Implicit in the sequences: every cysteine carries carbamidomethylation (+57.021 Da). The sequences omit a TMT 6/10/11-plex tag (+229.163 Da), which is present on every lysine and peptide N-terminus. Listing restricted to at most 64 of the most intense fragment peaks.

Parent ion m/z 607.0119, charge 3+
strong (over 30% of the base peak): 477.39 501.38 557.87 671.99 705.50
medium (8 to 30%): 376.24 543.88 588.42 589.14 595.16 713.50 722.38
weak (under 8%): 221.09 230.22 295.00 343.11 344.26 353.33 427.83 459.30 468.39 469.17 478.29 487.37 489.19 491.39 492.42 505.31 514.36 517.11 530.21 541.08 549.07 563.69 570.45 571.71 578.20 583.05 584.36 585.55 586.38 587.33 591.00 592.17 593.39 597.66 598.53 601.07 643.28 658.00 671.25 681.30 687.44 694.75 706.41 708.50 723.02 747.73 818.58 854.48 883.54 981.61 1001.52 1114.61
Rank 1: HFPNEFIVETK [0.98]
Modifications: only the fixed ones
Elemental formula: C80[13C]8H133N17[15N]2O22
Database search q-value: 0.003
From protein: Integral membrane protein 2A (ITM2A, O43736)
Residues: 249-259
Organism: Homo sapiens
Measured neutral mass: 1818.014 Da
Assignments:
ion	m/z
b7 2+	557.87
b6 2+	501.38
b9 2+	671.99
y2	477.39
y4	705.50
y1	376.24
b10 2+	722.38
y3-H2O	588.42
b10-H2O 2+	713.50
y4-H2O	687.44
b5 2+	427.83
b7	1114.61
y5	818.58
b6	1001.52
y4 isotope	706.41
b3-H2O	593.39
y4 2+	353.33
y2 isotope	478.29
b2	514.36
b5	854.48

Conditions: Sampled organism(s): Homo sapiens. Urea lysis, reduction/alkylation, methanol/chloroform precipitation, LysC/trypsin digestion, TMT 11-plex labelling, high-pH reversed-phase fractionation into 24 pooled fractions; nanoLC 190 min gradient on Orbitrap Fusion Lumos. Sample details: run type: fraction series; strain: Jurkat; material: cells; health: T-cell acute lymphoblastic leukemia cell line; time: 4 hours; tmt channels: vehicle (DMSO) x3, ALV1 1 µM, ALV2 1 µM; fraction: 13. Protease used: trypsin. MS/MS on Orbitrap Fusion Lumos, fragmentation by CID. Fragment masses are of low resolution, good to about 0.5 m/z.